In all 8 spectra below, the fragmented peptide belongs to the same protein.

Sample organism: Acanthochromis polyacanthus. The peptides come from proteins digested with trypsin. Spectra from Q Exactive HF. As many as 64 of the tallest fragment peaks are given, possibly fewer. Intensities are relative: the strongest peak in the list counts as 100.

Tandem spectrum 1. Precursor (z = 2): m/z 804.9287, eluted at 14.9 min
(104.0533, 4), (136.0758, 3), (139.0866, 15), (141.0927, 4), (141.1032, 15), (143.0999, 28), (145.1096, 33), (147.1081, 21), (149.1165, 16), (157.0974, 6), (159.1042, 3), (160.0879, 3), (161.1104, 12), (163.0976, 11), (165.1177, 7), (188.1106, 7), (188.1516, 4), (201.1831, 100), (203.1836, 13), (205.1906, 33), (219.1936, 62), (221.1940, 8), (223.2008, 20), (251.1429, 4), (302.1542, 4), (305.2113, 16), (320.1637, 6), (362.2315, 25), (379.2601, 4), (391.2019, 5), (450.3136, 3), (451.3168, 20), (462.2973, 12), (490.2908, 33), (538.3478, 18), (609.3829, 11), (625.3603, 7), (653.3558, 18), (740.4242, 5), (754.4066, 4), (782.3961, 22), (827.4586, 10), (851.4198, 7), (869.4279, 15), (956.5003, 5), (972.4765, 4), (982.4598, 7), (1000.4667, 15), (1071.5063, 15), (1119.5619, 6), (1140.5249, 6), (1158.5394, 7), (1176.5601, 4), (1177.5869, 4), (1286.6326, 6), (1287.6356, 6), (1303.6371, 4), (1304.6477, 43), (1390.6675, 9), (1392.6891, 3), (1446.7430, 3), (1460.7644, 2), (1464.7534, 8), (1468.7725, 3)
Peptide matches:
1) (+304.21)-GQYESMASK(+304.21)	firm
Labelled peaks: b2 = 490.2908 | b1 = 362.2315 | b4 = 782.3961 | y1 = 451.3168 | y2 = 538.3478 | b3 = 653.3558 | tag ion = 305.2113 | b7 = 1071.5063 | b5 = 869.4279 | b6 = 1000.4667 | a2 = 462.2973 | y3 = 609.3829 | y5 = 827.4586 | a3 = 625.3603 | b5-H2O = 851.4198 | b6-H2O = 982.4598 | b8 = 1158.5394 | y7 = 1119.5619 | b8-H2O = 1140.5249 | y4 = 740.4242 | y6 = 956.5003 | a4 = 754.4066 | immonium M = 104.0533 | a6 = 972.4765 | immonium Y = 136.0758

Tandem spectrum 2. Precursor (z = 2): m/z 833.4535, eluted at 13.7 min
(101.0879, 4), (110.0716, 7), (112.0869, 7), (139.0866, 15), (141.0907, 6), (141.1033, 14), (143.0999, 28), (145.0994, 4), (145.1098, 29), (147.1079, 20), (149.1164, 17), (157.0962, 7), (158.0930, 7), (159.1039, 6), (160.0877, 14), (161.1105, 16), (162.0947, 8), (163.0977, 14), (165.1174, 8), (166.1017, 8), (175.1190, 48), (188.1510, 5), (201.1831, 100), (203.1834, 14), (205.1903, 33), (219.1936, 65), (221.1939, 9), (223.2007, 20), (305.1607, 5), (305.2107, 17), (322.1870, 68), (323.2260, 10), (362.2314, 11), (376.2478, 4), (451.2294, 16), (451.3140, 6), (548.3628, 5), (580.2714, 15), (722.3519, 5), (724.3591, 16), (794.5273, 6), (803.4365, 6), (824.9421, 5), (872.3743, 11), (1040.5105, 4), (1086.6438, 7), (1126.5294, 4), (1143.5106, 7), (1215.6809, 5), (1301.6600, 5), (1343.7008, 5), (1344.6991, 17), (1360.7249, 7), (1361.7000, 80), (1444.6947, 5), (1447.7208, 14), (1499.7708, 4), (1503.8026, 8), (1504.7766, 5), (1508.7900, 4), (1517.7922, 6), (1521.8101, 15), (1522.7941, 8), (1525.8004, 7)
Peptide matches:
1) (+304.21)-GK(+304.21)YEEEFR	firm
Labelled peaks: y2 = 322.1870 | y1 = 175.1190 | tag ion = 305.2107 | y3 = 451.2294 | y4 = 580.2714 | b1 = 362.2314 | y6 = 872.3743 | b4 = 1086.6438 | immonium R-NH3 = 112.0869 | y1-NH3 = 158.0930 | b2 = 794.5273 | b5 = 1215.6809 | precursor-NH3++ = 824.9421 | y2-NH3 = 305.1607

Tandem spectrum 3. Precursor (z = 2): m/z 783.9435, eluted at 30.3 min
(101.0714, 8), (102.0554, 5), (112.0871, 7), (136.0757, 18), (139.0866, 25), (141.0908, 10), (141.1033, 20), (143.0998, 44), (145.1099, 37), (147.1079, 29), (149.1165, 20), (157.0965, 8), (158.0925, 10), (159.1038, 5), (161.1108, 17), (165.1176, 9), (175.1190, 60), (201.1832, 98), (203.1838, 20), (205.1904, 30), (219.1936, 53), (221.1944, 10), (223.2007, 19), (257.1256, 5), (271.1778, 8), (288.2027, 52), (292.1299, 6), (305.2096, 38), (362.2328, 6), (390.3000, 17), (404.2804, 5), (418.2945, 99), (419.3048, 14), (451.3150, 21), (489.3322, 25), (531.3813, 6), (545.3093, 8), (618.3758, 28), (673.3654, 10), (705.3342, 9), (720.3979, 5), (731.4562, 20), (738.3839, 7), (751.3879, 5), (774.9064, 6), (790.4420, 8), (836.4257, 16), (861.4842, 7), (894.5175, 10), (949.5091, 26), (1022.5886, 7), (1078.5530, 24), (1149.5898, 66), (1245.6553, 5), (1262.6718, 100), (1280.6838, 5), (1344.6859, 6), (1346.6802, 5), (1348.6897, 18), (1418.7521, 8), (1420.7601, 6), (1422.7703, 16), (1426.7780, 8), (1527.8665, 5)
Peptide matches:
1) (+304.21)-LAELYQQEIR	firm
Labelled peaks: b1 = 418.2945 | y9 = 1149.5898 | y1 = 175.1190 | y2 = 288.2027 | b3 = 618.3758 | y7 = 949.5091 | b2 = 489.3322 | y8 = 1078.5530 | b4 = 731.4562 | immonium Y = 136.0757 | a1 = 390.3000 | y6 = 836.4257 | y1-NH3 = 158.0925 | y5 = 673.3654 | b5 = 894.5175 | immonium Q = 101.0714 | y2-NH3 = 271.1778 | y4 = 545.3093 | b6 = 1022.5886 | immonium R-NH3 = 112.0871 | internal YQ = 292.1299 | immonium E = 102.0554 | internal QQ = 257.1256

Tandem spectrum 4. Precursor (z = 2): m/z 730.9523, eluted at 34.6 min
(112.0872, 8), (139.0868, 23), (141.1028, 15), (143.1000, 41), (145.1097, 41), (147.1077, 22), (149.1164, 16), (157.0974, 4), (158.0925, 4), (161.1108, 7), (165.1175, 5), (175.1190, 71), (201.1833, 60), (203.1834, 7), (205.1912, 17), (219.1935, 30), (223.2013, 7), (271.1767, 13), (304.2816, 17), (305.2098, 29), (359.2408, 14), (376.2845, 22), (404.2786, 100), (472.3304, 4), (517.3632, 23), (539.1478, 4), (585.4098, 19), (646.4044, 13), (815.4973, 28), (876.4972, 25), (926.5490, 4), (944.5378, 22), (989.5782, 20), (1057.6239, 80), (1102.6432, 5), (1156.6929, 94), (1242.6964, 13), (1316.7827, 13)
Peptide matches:
1) (+304.21)-VLETELIALR	firm
Labelled peaks: b1 = 404.2786 | y9 = 1057.6239 | y1 = 175.1190 | tag ion = 305.2098 | y7 = 815.4973 | b5 = 876.4972 | b2 = 517.3632 | a1 = 376.2845 | y8 = 944.5378 | b6 = 989.5782 | y5 = 585.4098 | y3 = 359.2408 | y2-NH3 = 271.1767 | b3 = 646.4044 | immonium R-NH3 = 112.0872 | y4 = 472.3304 | y1-NH3 = 158.0925

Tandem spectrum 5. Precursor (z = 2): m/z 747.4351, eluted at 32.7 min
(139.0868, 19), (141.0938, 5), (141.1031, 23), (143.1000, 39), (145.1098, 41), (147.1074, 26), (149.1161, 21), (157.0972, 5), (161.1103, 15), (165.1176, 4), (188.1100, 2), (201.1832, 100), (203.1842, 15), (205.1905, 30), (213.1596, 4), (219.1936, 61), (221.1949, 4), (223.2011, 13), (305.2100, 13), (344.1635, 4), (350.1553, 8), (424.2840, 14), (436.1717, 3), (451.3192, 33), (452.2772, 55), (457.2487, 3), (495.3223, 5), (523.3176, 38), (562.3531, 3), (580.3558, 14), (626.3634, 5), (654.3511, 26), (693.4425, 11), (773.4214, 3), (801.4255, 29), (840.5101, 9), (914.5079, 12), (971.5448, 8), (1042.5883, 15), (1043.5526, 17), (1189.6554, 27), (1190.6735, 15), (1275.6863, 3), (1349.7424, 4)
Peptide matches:
1) (+304.21)-FAMFIEK(+304.21)	firm
Labelled peaks: b1 = 452.2772 | b2 = 523.3176 | y1 = 451.3192 | b4 = 801.4255 | b3 = 654.3511 | b6 = 1043.5526 | y6 = 1042.5883 | a1 = 424.2840 | y2 = 580.3558 | tag ion = 305.2100 | b5 = 914.5079 | y3 = 693.4425 | y4 = 840.5101 | y5 = 971.5448 | a3 = 626.3634 | a2 = 495.3223 | y2-H2O = 562.3531

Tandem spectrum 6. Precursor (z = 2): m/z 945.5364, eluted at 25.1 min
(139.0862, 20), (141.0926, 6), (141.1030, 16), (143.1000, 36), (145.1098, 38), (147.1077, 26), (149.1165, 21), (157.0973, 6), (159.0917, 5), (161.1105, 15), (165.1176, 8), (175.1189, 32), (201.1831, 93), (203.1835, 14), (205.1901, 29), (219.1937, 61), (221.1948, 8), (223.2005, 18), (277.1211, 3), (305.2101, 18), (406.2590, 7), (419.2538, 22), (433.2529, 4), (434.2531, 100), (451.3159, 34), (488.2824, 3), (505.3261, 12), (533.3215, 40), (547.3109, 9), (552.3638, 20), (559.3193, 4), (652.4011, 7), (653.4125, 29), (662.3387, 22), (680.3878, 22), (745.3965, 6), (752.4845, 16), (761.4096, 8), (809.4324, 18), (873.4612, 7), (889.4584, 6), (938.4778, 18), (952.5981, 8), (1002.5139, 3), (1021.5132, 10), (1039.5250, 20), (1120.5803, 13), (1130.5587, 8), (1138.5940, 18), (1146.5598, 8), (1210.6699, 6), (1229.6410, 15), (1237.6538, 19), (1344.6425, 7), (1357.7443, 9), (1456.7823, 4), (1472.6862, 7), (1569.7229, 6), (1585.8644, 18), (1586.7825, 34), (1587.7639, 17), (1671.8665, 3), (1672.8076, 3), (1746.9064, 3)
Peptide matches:
1) (+304.21)-EVFEETVVTTK(+304.21)	firm
Labelled peaks: b1 = 434.2531 | b2 = 533.3215 | y1 = 451.3159 | y3 = 653.4125 | b3 = 680.3878 | b6 = 1039.5250 | y2 = 552.3638 | b8 = 1237.6538 | b5 = 938.4778 | b4 = 809.4324 | tag ion = 305.2101 | b7 = 1138.5940 | y4 = 752.4845 | b7-H2O = 1120.5803 | a2 = 505.3261 | b6-H2O = 1021.5132 | y9 = 1357.7443 | y6 = 952.5981 | a1 = 406.2590 | a3 = 652.4011 | y8 = 1210.6699
Probable co-eluting peptide: (+304.21)-NQDVQEQWAALER (2+, m/z 945.98): y1 = 175.1189 | y4 = 488.2824 | b2 = 547.3109 | y5 = 559.3193 | b3 = 662.3387 | y6 = 745.3965 | b4 = 761.4096 | y9 = 1130.5587 | b7 = 1146.5598 | y11 = 1344.6425

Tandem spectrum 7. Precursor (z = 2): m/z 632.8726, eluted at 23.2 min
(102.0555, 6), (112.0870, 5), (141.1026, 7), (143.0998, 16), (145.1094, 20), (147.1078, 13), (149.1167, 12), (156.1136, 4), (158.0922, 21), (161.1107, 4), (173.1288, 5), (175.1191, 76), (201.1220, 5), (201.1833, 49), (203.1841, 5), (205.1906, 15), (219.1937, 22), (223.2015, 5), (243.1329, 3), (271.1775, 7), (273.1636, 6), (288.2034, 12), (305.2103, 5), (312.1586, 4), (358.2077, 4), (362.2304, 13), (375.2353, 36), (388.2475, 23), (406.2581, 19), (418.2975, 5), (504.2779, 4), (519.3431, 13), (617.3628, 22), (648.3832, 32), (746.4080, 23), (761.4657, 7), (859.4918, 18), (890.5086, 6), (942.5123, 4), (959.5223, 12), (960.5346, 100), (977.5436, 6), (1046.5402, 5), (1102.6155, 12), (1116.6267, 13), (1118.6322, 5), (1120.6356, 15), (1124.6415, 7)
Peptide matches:
1) (+304.21)-TIEIESLR	firm
Labelled peaks: y1 = 175.1191 | y3 = 375.2353 | b3 = 648.3832 | y6 = 746.4080 | y5 = 617.3628 | y1-NH3 = 158.0922 | b1 = 406.2581 | y7 = 859.4918 | b2 = 519.3431 | y2 = 288.2034 | b6-H2O = 959.5223 | y2-NH3 = 271.1775 | b4 = 761.4657 | b6 = 977.5436 | immonium E = 102.0555 | b5 = 890.5086 | immonium R-NH3 = 112.0870 | internal SL = 201.1220 | tag ion = 305.2103 | internal SL-CO = 173.1288 | y4 = 504.2779 | y3-NH3 = 358.2077 | internal IE = 243.1329

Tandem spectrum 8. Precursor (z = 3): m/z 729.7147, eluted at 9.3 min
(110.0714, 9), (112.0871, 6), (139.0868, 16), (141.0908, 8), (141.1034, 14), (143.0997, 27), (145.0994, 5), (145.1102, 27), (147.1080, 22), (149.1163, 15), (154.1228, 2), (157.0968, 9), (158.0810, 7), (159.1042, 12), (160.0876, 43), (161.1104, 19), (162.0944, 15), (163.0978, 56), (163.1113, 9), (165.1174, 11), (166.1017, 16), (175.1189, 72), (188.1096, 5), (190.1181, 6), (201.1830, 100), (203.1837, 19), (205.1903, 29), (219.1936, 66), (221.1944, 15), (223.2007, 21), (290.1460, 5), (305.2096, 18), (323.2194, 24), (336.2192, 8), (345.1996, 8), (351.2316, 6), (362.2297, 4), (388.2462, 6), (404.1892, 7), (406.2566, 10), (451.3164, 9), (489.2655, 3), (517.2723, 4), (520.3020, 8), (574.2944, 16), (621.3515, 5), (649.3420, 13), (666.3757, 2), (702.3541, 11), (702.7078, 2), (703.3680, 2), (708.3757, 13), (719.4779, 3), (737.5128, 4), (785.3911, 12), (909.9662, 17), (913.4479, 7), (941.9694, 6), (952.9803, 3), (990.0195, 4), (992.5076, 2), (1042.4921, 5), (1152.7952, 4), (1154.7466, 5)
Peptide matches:
1) (+304.21)-TNEK(+304.21)EQM(+15.99)QGLNDR	firm
Labelled peaks: y1 = 175.1189 | y5 = 574.2944 | b3 = 649.3420 | y7-CH4SO = 785.3911 | y6 = 702.3541 | b1 = 406.2566 | b2 = 520.3020 | y8-CH4SO = 913.4479 | y3 = 404.1892 | immonium R-NH3 = 112.0871 | y2 = 290.1460 | y9-CH4SO = 1042.4921 | a3 = 621.3515 | y4 = 517.2723

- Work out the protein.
  Internexin neuronal intermediate filament protein, alpha b (A0A3Q1F529).

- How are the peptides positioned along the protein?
  TNEKEQMQGLNDR (89-101), FAMFIEK (102-108), VLETELIALR (118-127), LAELYQQEIR (136-145), GKYEEEFR (177-184), GQYESMASK (264-272), TIEIESLR (317-324), EVFEETVVTTK (457-467).

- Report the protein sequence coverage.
  Coverage by residue: 76 of 482 (16%).